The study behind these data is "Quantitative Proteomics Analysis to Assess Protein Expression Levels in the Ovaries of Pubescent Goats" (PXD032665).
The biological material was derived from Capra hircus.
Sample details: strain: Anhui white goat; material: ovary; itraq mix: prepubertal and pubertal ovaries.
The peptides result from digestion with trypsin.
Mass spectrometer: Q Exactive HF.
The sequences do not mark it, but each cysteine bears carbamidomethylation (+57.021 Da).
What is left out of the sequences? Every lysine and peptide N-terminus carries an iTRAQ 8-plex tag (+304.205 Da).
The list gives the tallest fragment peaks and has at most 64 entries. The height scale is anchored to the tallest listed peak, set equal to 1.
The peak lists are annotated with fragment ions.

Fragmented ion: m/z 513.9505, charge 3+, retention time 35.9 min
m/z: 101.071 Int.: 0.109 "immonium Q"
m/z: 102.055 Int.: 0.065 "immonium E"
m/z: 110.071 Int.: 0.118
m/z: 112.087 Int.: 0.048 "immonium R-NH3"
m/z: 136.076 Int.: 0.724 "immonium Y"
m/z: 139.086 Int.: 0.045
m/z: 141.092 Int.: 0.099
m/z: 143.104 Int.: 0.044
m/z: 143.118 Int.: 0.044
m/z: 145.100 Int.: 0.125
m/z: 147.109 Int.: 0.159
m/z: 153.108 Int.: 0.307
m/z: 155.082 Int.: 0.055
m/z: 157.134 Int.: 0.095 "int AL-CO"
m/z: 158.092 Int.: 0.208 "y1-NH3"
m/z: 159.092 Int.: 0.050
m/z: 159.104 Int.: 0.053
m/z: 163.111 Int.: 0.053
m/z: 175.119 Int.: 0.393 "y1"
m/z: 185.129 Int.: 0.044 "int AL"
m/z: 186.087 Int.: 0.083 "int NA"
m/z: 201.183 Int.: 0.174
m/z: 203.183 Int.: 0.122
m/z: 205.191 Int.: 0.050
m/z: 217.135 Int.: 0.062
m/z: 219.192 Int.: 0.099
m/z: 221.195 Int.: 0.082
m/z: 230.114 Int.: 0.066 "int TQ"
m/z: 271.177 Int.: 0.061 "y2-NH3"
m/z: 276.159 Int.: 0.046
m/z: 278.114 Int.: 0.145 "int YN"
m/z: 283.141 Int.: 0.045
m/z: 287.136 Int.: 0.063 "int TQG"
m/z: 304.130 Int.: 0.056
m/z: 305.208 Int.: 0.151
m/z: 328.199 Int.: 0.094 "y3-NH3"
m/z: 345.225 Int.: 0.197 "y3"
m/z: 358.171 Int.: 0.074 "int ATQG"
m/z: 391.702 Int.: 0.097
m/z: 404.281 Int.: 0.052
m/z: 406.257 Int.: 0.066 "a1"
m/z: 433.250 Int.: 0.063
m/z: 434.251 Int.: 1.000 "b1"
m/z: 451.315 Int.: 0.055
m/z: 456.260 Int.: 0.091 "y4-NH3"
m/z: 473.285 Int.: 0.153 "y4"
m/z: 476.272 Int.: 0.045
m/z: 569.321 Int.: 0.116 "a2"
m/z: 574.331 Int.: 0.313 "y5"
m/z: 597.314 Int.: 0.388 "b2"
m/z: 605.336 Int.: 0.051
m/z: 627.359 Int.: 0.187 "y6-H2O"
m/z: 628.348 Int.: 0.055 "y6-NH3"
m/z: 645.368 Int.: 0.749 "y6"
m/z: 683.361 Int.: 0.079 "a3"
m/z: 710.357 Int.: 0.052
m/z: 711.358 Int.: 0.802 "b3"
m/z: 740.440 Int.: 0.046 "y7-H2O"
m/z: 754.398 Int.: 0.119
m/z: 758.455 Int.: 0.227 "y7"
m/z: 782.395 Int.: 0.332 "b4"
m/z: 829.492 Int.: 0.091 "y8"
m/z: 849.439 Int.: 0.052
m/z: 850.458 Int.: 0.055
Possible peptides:
1. EYNALATQGIR, almost certain, 99%
PTMs: only the fixed ones; Calculated monoisotopic mass: 1538.8360 Da; Precursor error: -4.1 ppm; Explained intensity: 73%; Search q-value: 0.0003; From protein: Mth938 domain-containing protein (AAMDC, A0A452EVY7); Protein positions: 103-113; Organism: Capra hircus; Precursor neutral mass: 1538.830 Da